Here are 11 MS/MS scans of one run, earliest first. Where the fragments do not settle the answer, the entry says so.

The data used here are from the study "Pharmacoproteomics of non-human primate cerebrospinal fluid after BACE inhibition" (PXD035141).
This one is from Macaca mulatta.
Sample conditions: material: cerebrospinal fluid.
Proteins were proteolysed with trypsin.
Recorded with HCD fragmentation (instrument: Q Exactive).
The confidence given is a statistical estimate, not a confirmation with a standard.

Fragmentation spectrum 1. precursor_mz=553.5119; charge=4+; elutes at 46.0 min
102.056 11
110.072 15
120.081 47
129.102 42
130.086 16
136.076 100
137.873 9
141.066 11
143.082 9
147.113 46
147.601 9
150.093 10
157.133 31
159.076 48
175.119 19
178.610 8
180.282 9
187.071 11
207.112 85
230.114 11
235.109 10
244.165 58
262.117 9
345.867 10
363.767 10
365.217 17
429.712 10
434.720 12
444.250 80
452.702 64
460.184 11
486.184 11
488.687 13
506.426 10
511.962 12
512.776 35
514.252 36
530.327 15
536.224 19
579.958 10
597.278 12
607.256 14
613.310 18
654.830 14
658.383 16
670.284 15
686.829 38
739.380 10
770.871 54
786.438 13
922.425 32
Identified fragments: 147.113 is y1 +K, 512.776 is y8^2, 613.310 is y10^2 +SN, 686.829 is y11^2 +M(+15.99), 770.871 is y13^2 +PA, 514.252 is y13^3, 235.109 is b2 +AY, 670.284 is b6, 129.102 is y1-H2O, 130.086 is y1-NH3, 654.830 is y11-CH4SO^2, 207.112 is a2, 262.117 is internal-FN, 120.081 is immonium F, 136.076 is immonium Y
Leading candidate: AYSSFNPAM(+15.99)SNPNRPPC(+57.02)RK picked at isotope +1 (90%)
Formula: C93H144N30O29S2
Observed mass: 2210.018 Da (M+1 peak)
Order not shown by the fragments: A1-Y2, S3-N6, P7-A8, S10-N11, P12-R18

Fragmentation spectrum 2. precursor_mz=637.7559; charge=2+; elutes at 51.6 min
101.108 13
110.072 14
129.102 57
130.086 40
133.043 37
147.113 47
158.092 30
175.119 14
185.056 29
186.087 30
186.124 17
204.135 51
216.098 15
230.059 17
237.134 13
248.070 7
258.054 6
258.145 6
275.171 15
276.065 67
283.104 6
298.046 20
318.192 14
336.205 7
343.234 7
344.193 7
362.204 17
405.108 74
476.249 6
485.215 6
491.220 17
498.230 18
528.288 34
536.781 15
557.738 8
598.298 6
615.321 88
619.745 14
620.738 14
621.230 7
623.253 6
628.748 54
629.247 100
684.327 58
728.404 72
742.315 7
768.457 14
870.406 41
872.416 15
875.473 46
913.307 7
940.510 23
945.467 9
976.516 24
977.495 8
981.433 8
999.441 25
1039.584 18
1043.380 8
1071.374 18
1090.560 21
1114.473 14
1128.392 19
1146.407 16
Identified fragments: no ion series assigned
Leading candidate: unknown
Observed mass: 1273.497 Da

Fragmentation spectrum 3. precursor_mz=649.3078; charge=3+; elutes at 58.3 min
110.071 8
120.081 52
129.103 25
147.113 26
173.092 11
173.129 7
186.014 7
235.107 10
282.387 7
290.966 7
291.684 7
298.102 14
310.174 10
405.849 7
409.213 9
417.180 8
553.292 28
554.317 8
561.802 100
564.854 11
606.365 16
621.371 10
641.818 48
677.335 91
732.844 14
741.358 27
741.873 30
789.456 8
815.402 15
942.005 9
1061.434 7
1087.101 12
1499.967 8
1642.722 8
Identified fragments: 561.802 is y11^2, 641.818 is y12^2 +C(+57.02), 677.335 is y13^2 +A, 741.358 is y14^2 +Q, 554.317 is y5-H2O, 553.292 is y11-NH3^2, 732.844 is y14-NH3^2, 298.102 is b3-H2O, 173.092 is a2, 120.081 is immonium F
Leading candidate: EADFQAC(+57.02)PPASPTRPGSR picked at isotope +2 (60%)
Observed mass: 1944.902 Da (M+2 peak)

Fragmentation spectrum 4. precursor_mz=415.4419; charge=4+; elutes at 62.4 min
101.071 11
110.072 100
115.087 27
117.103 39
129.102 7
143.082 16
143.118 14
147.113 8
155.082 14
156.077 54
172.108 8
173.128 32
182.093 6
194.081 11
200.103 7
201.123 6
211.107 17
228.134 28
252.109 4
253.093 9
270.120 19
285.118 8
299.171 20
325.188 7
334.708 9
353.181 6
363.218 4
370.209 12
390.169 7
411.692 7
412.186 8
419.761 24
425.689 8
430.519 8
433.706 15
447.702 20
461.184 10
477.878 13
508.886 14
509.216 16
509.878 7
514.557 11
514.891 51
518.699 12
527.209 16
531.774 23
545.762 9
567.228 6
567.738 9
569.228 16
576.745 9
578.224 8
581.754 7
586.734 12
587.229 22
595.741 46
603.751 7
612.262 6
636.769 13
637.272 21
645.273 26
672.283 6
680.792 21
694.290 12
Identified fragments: no ion series assigned
Leading candidate: none found
Observed mass: 1657.738 Da

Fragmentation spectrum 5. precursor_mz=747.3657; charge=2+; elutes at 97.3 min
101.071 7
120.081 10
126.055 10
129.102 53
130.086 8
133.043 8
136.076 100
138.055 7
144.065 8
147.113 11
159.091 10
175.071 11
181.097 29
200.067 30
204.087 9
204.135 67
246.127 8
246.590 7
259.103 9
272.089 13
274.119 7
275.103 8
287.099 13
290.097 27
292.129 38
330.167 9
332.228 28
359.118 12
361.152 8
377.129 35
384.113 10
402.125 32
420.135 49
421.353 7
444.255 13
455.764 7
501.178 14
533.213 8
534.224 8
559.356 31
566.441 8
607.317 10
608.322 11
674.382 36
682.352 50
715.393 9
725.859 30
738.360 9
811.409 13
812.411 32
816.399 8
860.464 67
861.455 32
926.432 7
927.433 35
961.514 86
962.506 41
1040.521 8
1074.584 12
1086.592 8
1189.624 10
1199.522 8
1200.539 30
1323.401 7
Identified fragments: 147.113 is y1 +K, 204.135 is y2 +G, 332.228 is y3 +K, 559.356 is y5 +NL, 674.382 is y6 +D, 860.464 is y7 +W, 961.514 is y8 +T, 1074.584 is y9 +L, 1189.624 is y10 +D, 682.352 is y12^2 +SS, 420.135 is b4, 533.213 is b5 +L, 129.102 is y1-H2O, 130.086 is y1-NH3, 200.067 is b2-H2O, 287.099 is b3-H2O, 402.125 is b4-H2O, 738.360 is precursor-H2O^2, 175.071 is internal-SS, 272.089 is internal-SSD-H2O, 290.097 is internal-SSD, 330.167 is internal-DLT, 159.091 is immonium W
Leading candidate: (+43.01)-SSSDLTWDNLKGK (90%)
Formula: C63H100N18O24
Observed mass: 1492.717 Da
Order not shown by the fragments: N9-L10

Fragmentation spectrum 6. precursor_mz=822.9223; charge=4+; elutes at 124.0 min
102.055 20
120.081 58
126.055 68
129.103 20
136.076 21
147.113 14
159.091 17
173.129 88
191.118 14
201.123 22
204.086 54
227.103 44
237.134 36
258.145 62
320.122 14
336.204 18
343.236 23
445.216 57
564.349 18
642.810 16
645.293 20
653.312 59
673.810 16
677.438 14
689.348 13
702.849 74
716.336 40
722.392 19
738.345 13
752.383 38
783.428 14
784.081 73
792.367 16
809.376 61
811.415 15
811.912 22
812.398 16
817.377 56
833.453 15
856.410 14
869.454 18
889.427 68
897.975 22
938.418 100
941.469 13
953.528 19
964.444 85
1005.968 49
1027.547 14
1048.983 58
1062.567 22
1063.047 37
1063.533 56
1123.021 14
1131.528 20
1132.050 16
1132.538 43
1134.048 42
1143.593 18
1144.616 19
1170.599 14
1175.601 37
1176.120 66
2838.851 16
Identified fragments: 147.113 is y1 +K, 792.367 is y8, 889.427 is y9 +P, 445.216 is y9^2, 1170.599 is y12 +PAL, 783.428 is y16^2, 953.528 is y19^2 +LQV, 1062.567 is y21^2 +AM(+15.99), 784.081 is y23^3 +PE, 1063.533 is y31^3, 237.134 is b2 +VH, 336.204 is b3 +V, 738.345 is b7, 809.376 is b8 +A, 938.418 is b9 +E, 129.103 is y1-H2O, 201.123 is y2-NH3, 102.055 is immonium E
Leading candidate: VHVSEEGAEPEAM(+15.99)LQVLGPKPALPAGTEDTAK picked at isotope +1 (90%)
Formula: C142H231N37O50S
Observed mass: 3287.660 Da (M+1 peak)
Order not shown by the fragments: S4-G7, P10-E11, A12-M13, L14-V16, L17-K20, P21-L23, A25-A31

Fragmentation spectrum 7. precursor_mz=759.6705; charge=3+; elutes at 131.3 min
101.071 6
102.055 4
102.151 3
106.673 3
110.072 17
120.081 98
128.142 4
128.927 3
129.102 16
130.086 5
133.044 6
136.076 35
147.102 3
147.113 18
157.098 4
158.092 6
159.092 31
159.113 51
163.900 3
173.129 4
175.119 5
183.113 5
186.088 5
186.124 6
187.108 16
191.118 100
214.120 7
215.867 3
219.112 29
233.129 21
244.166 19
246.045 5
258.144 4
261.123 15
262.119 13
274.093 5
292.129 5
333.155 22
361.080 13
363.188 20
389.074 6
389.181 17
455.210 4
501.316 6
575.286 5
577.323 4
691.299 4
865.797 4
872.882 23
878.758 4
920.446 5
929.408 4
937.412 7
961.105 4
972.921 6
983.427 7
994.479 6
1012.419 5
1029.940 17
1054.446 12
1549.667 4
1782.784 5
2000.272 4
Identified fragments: 147.113 is y1 +K, 363.188 is y3 +SE, 577.323 is y5 +TL, 983.427 is y8 +DMC(+57.02), 1054.446 is y9 +A, 872.882 is y14^2, 937.412 is y15^2 +E, 972.921 is y16^2 +A, 1029.940 is y17^2 +N, 219.112 is b2 +AF, 333.155 is b3 +N, 129.102 is y1-H2O, 130.086 is y1-NH3, 258.144 is y2-H2O, 191.118 is a2, 158.092 is internal-NA-CO, 186.088 is internal-NA, 262.119 is internal-FN, 102.055 is immonium E, 110.072 is immonium H, 120.081 is immonium F, 133.044 is immonium C(cam)
Leading candidate: AFNAETFTFH(+57.02)ADMC(+57.02)TLSEK (65%)
Observed mass: 2275.990 Da

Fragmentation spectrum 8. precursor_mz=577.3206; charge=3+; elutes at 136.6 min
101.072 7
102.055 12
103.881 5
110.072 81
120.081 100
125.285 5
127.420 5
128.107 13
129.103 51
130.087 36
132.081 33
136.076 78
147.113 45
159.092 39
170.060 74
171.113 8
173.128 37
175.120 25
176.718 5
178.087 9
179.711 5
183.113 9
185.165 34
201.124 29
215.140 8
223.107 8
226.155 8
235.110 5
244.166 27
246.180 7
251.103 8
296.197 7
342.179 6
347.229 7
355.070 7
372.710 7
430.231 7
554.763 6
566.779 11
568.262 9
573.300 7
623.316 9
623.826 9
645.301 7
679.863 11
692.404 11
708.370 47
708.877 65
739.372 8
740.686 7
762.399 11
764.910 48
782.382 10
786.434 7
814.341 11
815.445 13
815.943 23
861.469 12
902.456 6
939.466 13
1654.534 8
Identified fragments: 175.120 is y1 +R, 372.710 is y7^2, 430.231 is y8^2 +D, 566.779 is y10^2 +SW, 623.316 is y11^2 +L, 679.863 is y12^2 +L, 708.370 is y13^2 +G, 764.910 is y14^2 +I, 815.445 is y15^2 +T, 201.124 is b2 +VT, 183.113 is b2-H2O, 296.197 is b3-H2O, 173.128 is a2, 102.055 is immonium E, 159.092 is immonium W, 708.877 is y13^2+i, 815.943 is y15^2+i
Leading candidate: VTIGLLSWDGRGEGLR picked at isotope +1 (99%)
Formula: C76H125N23O23
Observed mass: 1728.940 Da (M+1 peak)
Order not shown by the fragments: S7-W8, G10-L15

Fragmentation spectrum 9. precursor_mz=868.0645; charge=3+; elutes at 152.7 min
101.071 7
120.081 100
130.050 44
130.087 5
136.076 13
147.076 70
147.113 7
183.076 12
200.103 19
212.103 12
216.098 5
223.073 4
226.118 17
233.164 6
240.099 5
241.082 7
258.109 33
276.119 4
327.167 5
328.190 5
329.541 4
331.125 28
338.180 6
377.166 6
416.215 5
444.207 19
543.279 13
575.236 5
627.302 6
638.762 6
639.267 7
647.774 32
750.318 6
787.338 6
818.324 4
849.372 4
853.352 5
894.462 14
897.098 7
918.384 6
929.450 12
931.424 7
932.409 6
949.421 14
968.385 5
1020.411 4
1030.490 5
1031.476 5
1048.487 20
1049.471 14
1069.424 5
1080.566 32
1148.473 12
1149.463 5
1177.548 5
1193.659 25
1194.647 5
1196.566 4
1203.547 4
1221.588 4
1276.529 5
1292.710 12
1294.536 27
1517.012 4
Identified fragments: 147.076 is y1 +Q, 276.119 is y2 +E, 377.166 is y3 +T, 853.352 is y6 +K(+57.02)C(+57.02)M, 968.385 is y7 +D, 1069.424 is y8 +T, 1294.536 is y10 +PQ, 647.774 is y10^2, 1049.471 is y17^2, 200.103 is b2 +AQ, 949.421 is b9, 1048.487 is b10 +V, 130.050 is y1-NH3, 258.109 is y2-H2O, 1276.529 is y10-H2O, 638.762 is y10-H2O^2, 639.267 is y10-NH3^2, 183.076 is b2-NH3, 240.099 is b3-NH3, 818.324 is b8-H2O, 931.424 is b9-H2O, 932.409 is b9-NH3, 1030.490 is b10-H2O, 1031.476 is b10-NH3, 1177.548 is b11-H2O, 226.118 is internal-PQ, 327.167 is internal-PQT, 787.338 is internal-PQTDK(+57.02)C(+57.02), 101.071 is immonium Q, 120.081 is immonium F
Leading candidate: AQGFTEDSIVFLPQTDK(+57.02)C(+57.02)MTEQ (75%)
Observed mass: 2601.172 Da

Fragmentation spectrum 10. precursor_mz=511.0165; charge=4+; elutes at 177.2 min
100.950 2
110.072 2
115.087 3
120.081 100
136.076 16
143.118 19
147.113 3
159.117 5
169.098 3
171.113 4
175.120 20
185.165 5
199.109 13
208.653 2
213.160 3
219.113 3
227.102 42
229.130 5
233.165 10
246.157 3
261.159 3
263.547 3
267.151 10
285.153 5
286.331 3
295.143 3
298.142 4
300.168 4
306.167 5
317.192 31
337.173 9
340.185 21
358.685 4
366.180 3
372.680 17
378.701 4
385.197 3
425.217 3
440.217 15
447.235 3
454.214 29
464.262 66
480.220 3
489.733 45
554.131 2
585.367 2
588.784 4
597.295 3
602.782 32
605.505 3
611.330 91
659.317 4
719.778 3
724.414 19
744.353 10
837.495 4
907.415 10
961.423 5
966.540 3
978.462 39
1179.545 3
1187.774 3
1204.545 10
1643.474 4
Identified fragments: 175.120 is y1 +R, 246.157 is y2 +A, 317.192 is y3 +A, 464.262 is y4 +F, 611.330 is y5 +F, 306.167 is y5^2, 724.414 is y6 +L, 837.495 is y7 +L, 966.540 is y8 +E, 337.173 is b2 +(+43.01)-RH, 597.295 is b4 +PY, 744.353 is b5 +F, 372.680 is b5^2, 907.415 is b6 +Y, 454.214 is b6^2, 978.462 is b7 +A, 489.733 is b7^2, 1204.545 is b9 +PE, 602.782 is b9^2, 659.317 is b10^2 +L, 229.130 is y2-NH3, 300.168 is y3-NH3, 447.235 is y4-NH3, 961.423 is b7-NH3, 169.098 is internal-AP, 199.109 is internal-PE-CO, 219.113 is internal-FA, 227.102 is internal-PE, 233.165 is internal-LF-CO, 261.159 is internal-LF, 267.151 is internal-FF-CO, 295.143 is internal-FF, 298.142 is internal-APE, 340.185 is internal-PEL, 366.180 is internal-FFA, 110.072 is immonium H, 120.081 is immonium F, 136.076 is immonium Y
Leading candidate: (+43.01)-RHPYFYAPELLFFAAR (85%)
Formula: C100H137N25O22
Observed mass: 2040.037 Da
Order not shown by the fragments: R1-H2, P3-Y4

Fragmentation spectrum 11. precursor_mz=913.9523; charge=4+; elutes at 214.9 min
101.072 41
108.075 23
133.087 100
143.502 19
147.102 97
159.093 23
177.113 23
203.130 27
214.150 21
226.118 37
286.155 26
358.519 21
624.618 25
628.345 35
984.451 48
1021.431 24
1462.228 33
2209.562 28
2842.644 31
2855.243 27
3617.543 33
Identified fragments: 984.451 is y8, 286.155 is b2 +WV, 628.345 is b5 +QTL, 101.072 is immonium Q, 159.093 is immonium W
Leading candidate: WVQTLSEQVQEELLSPQVTQELTTLM(+15.99)DETMK picked at isotope +2 (40%); else WVQTLSEQVQEELLSPQVTQELTTLMDETM(+15.99)K picked at isotope +2 (15%)
The peaks do not settle the modification site.
Observed mass: 3651.780 Da (M+2 peak)